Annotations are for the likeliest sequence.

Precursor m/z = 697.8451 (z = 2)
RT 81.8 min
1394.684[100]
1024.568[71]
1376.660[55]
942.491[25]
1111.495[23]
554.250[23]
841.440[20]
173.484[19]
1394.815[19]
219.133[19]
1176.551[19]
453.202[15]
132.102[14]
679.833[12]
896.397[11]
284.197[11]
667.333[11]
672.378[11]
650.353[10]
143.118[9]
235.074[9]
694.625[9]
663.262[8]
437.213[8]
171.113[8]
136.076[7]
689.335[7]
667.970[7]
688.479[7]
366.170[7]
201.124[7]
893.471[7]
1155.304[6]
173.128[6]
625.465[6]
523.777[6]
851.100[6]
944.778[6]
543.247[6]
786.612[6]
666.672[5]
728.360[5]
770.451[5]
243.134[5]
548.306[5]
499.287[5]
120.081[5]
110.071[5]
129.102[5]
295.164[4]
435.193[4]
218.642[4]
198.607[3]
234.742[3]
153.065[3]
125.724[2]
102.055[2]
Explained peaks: parent 1394.68, b9 942.49, y10 1111.50, y5 554.25, b8 841.44, y2 219.13, b11 1176.55, y4 453.20, y1 132.10, y8 896.40, b3 284.20, y6 667.33, a2 143.12, b2 171.11, parent-NH3^2 689.34, y3 366.17, y2-H2O 201.12, b7 728.36, b5 499.29, y4-H2O 435.19
Call: GLLSQDNLTSM[Oxidation]SL - 0.99
Theoretical neutral mass: 1393.6759 Da; Mass error: -0.2 ppm; Taxon: Homo sapiens; Neutral mass: 1393.676 Da

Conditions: Sample origin: Homo sapiens. Sample conditions: run type: fraction series; strain: SK-N-MC expressing HLA-A*02:01; material: cells; health: Ewing sarcoma; treatment: untreated; extract: HLA class I peptides (bb7.2 immunoprecipitation); fraction: 10. There was no protease digestion in this experiment. Spectra were acquired on Orbitrap Fusion.